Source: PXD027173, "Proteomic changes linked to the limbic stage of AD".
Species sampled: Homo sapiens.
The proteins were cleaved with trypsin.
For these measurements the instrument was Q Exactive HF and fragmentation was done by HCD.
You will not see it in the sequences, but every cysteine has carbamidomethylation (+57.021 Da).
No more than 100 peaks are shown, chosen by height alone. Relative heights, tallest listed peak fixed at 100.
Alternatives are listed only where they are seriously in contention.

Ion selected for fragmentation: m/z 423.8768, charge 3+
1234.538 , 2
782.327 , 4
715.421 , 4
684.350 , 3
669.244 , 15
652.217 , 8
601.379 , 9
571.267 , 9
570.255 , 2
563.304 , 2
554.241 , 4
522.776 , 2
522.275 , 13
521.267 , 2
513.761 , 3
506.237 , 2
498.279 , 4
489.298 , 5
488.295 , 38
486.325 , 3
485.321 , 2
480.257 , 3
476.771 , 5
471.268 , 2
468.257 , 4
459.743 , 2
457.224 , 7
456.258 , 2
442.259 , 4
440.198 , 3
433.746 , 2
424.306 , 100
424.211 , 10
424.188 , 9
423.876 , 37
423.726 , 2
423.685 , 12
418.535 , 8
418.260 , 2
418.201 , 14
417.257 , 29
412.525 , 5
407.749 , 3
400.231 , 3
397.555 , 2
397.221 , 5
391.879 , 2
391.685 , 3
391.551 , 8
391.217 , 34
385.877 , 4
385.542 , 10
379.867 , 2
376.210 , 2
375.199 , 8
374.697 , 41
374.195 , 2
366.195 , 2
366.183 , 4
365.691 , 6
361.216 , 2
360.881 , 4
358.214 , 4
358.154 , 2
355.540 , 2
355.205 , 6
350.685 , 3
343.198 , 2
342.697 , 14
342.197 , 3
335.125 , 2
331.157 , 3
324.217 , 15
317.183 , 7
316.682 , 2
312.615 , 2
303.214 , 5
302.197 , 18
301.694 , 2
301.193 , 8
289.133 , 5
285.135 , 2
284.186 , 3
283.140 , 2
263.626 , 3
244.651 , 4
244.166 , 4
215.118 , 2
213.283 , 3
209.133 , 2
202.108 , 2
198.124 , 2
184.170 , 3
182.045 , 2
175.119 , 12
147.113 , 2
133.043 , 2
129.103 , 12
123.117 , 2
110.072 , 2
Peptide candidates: {"KCS[Phospho]VNLANKR": "99%"}
Molecular formula: C48H89N18O18PS; Calculated mass: 1268.6061 Da; Matched intensity: 44%; Backbone bonds with an ion: 9 of 9; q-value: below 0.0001
Fragment matches: 133.043 = Imm-C(cam); 175.119 = y1; 209.133 = y3^2; 244.651 = y4^2; 289.133 = b2; 301.193 = y5^2; 301.694 = y5^2+i; 303.214 = y2; 335.125 = b5^2; 358.154 = b3-H3PO4; 358.214 = y6^2; 391.217 = precursor-H3PO4^3; 391.551 = precursor-H3PO4^3+i; 400.231 = y3-NH3; 407.749 = y7^2; 417.257 = y3; 418.201 = precursor-NH3^3; 418.260 = y3+i; 418.535 = precursor-NH3^3+i; 423.876 = precursor^3; 424.211 = precursor^3+i; 442.259 = y8-H3PO4^2; 457.224 = b4-H3PO4; 471.268 = y4-NH3; 488.295 = y4; 489.298 = y4+i; 522.275 = y9-H3PO4^2; 522.776 = y9-H3PO4^2+i; 571.267 = y9^2; 601.379 = y5; 652.217 = b5-NH3; 669.244 = b5; 684.350 = b6-H3PO4; 715.421 = y6; 782.327 = b6